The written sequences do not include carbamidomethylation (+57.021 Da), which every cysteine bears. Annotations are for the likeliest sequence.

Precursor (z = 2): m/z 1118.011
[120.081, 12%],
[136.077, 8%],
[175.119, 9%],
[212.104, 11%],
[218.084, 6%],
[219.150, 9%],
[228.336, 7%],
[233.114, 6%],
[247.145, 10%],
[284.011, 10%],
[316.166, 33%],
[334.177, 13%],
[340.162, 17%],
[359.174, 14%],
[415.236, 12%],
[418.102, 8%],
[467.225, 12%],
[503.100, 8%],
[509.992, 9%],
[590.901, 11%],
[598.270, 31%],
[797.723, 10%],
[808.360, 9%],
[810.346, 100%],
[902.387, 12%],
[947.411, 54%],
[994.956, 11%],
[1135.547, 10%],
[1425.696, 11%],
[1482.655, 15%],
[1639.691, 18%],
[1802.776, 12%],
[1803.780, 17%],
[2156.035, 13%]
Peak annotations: [(175.119, "y1 +R"), (467.225, "y3 +YE"), (598.270, "y4 +M"), (810.346, "y6 +PD"), (947.411, "y7 +H"), (1639.691, "y13"), (1802.776, "y14 +Y"), (994.956, "y16++ +SV"), (247.145, "b2 +FV"), (334.177, "b3 +S"), (1425.696, "b12"), (316.166, "b3-H2O"), (415.236, "b4-H2O"), (219.150, "a2"), (120.081, "Imm-F"), (136.077, "Imm-Y"), (1803.780, "y14 iso1")]
Best match: FVSVYGTEEYLHPDMYER (confidence 99%)
Modifications: none; Theoretical neutral mass: 2233.9990 Da; Cleavages seen: 9 of 17; Source protein: Inhibitor of nuclear factor kappa-B kinase subunit epsilon (IKBKE, Q14164); Position in protein: 170-187; Species: Homo sapiens; Measured neutral mass: 2234.007 Da

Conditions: The specimen is from Homo sapiens. The protein sample was treated with trypsin for digestion. Precursor fragmentation: HCD.